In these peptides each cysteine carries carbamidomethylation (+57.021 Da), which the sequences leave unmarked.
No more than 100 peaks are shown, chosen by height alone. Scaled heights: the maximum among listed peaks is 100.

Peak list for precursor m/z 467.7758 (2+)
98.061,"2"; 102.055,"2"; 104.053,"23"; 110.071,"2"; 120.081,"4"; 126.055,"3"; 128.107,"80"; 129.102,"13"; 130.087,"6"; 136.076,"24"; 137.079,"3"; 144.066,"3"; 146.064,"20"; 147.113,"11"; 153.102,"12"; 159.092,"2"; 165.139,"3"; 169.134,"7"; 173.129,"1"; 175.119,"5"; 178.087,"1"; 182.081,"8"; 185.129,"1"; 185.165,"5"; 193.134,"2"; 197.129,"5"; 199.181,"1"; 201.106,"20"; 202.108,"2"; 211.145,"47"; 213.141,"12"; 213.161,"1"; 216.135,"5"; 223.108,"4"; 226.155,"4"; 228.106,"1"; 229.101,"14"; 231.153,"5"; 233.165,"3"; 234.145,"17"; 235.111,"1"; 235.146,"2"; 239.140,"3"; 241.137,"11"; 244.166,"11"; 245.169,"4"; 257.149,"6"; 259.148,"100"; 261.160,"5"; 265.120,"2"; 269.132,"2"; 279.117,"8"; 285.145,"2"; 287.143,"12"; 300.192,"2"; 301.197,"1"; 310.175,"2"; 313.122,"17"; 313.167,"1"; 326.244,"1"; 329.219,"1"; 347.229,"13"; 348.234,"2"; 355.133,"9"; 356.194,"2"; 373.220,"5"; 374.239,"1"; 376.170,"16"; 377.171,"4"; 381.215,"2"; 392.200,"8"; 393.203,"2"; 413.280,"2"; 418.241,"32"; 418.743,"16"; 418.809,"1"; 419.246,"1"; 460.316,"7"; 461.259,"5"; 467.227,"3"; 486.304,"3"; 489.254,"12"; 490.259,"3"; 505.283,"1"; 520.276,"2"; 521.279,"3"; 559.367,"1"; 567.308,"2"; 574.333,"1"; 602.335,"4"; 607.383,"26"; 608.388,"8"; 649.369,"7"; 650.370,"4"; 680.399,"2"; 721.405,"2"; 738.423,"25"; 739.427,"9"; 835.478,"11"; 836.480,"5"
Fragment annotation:
y7++: 418.241
y5+: 607.383
y6+: 738.423
imm(M): 104.053
y2+: 234.145
y7++ isotope: 418.743
internal PMF: 376.170
y3+: 347.229
y1-H2O+: 129.102
internal PMFI: 489.254
y1+: 147.113
y7+: 835.478
y6+ isotope: 739.427
internal MFI: 392.200
y5+ isotope: 608.388
a2+: 169.134
y4+: 460.316
y1-NH3+: 130.087
b2+: 197.129
y7+ isotope: 836.480
y2-H2O+: 216.135
imm(F): 120.081
internal PMF isotope: 377.171
internal PMFII: 602.335
internal PMFI isotope: 490.259
internal MFI isotope: 393.203
y3+ isotope: 348.234
y2+ isotope: 235.146
y3-H2O+: 329.219
y7++ 2nd isotope: 419.246
internal MFII: 505.283
Likeliest peptide: VPMFIISK 0.99
Precursor error: +1.4 ppm
Cleavages seen: 7 of 7
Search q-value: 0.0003
Observed mass: 933.537 Da
Order not shown by the fragments: none

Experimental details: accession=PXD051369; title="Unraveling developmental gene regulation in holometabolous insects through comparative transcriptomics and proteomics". The biological source of the sample is Bombyx mori. Sample conditions: material: whole animal; time: pupa, day 3 post-pupation; stage: pupa. Digest: trypsin. The measurements used Orbitrap Exploris 480 as the mass spectrometer and HCD for fragmentation.